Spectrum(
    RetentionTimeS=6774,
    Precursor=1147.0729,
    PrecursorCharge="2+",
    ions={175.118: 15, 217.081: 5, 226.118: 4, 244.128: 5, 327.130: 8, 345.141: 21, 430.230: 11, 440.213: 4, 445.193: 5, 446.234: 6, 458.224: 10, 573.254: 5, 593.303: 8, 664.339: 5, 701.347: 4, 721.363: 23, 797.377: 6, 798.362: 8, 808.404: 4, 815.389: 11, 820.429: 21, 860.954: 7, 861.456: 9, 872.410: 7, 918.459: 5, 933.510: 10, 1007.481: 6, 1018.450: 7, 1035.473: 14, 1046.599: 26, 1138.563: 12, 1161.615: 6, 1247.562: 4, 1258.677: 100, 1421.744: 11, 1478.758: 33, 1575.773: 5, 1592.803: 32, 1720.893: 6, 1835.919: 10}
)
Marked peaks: {"175.118": "y1", "446.234": "y4", "593.303": "y5", "664.339": "y6", "721.363": "y7", "820.429": "y8", "933.510": "y9", "1046.599": "y10", "1161.615": "y11", "1258.677": "y12", "1421.744": "y13", "1478.758": "y14", "1592.803": "y15", "1720.893": "y16", "860.954": "y16²⁺", "1835.919": "y17", "918.459": "y17²⁺", "345.141": "b4", "458.224": "b5", "573.254": "b6", "701.347": "b7", "815.389": "b8", "872.410": "b9", "1035.473": "b10", "1247.562": "b12", "1575.773": "y15-NH3", "327.130": "b4-H2O", "440.213": "b5-H2O", "797.377": "b8-H2O", "798.362": "b8-NH3", "1018.450": "b10-NH3", "430.230": "a5", "1007.481": "a10", "1138.563": "parent-NH3²⁺", "217.081": "TD internal", "244.128": "DK internal", "445.193": "TDID internal", "861.456": "y16²⁺ iso1"}
What it could be:
#1 GATDIDKNGYPDLIVGAFGVDR [secure]
Mods: none
Elemental formula: C101H157N27O34
Theoretical neutral mass: 2292.1386 Da
Intensity explained: 98%
Precursor neutral mass: 2292.131 Da
Order not fixed by the main ion series: G1-D4, G19-D21

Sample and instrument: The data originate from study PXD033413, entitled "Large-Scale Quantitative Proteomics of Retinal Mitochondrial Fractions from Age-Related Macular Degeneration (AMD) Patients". The sample derives from Homo sapiens. The sample: material: retinal pigment epithelium, organelle-enriched fraction; clinical group: early AMD (Minnesota Grading System stage 2). Proteolysis was carried out with trypsin. Tandem mass spectra were obtained on Orbitrap Fusion Lumos.